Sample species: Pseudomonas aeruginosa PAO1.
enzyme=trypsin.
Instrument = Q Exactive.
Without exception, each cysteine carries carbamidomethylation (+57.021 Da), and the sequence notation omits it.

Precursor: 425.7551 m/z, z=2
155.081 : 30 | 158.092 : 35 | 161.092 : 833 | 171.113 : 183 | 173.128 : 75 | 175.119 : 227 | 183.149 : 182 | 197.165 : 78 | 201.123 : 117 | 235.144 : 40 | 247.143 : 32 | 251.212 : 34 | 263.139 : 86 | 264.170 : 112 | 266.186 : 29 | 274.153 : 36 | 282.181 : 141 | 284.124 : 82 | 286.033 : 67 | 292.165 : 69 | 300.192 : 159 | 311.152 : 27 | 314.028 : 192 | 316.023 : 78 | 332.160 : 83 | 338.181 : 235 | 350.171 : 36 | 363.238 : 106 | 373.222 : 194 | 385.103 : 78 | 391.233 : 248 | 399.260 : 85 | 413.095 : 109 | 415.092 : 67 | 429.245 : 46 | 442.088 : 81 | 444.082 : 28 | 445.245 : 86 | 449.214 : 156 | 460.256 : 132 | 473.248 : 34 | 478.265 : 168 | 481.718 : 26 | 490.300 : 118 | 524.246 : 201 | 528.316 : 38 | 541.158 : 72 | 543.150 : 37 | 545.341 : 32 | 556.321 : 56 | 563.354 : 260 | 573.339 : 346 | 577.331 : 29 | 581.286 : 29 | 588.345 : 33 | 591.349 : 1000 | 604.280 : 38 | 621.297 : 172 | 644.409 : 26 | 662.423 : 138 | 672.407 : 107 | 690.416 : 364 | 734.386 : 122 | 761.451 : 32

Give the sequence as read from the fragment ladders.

Neutral mass 849.496 Da (precursor m/z 425.7551, 2+).

Starting from a proton (1.007), the b series reads from the N-terminus:
b2 292.165: +291.158 = a gap consistent with K + Y
b3 391.233: +99.068 = V
b4 478.265: +87.032 = S
b5 591.349: +113.084 = L/I
b6 690.416: +99.067 = V
b7 761.451: +71.035 = A
Taking water and the last b ion from MH+ leaves 71.04 = A

Partial sequence: [291.158 Da]VSLVAA. Read L as L or I.

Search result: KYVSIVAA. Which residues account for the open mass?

291.158 = KY (calculated 291.158)
The whole peptide comes to 849.496 Da, against 849.496 measured.

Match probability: 99%
Annotated peaks: {"591.349": "b5", "161.092": "y2", "690.416": "b6", "573.339": "b5-H2O", "563.354": "a5", "391.233": "b3", "373.222": "b3-H2O", "171.113": "int. VA", "478.265": "b4", "300.192": "int. VSI", "282.181": "int. VSI-H2O", "662.423": "a6", "460.256": "b4-H2O", "201.123": "int. SI", "264.170": "a2", "672.407": "b6-H2O", "363.238": "a3", "263.139": "int. YV", "399.260": "int. VSIV", "332.160": "int. YVS-H2O", "173.128": "int. SI-CO", "292.165": "b2", "235.144": "int. YV-CO", "350.171": "int. YVS", "274.153": "b2-H2O", "761.451": "b7"}